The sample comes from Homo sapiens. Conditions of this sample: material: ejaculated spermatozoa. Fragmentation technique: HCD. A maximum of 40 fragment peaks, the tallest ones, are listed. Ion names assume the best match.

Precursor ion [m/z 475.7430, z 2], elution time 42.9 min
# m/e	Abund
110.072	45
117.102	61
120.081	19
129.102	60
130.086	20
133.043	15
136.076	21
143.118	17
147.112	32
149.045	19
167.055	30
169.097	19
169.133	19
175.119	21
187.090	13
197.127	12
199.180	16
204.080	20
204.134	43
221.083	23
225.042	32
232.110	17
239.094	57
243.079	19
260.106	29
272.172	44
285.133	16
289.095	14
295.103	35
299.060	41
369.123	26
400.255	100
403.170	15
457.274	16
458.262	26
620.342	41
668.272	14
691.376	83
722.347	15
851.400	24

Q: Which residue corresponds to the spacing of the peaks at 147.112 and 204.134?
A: A gap of 57.022 fits glycine (G), residue mass 57.021.

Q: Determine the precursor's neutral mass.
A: 949.471 Da, where the mass equals 2 times (m/z − 1.00728).

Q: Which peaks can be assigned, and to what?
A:
y1 147.112
y2 204.134
y4 400.255
y6 620.342
y7 691.376
y8 851.400
b2 260.106
y1-H2O 129.102
y1-NH3 130.086
a2 232.110
C[Carbamidomethyl]AG internal 289.095
C(cam) immonium 133.043
Y immonium 136.076

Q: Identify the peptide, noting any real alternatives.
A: VC[Carbamidomethyl]AGYPVGK
Assignment confidence: 99%

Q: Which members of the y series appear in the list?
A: y1, y2, y4, y6, y7 and y8.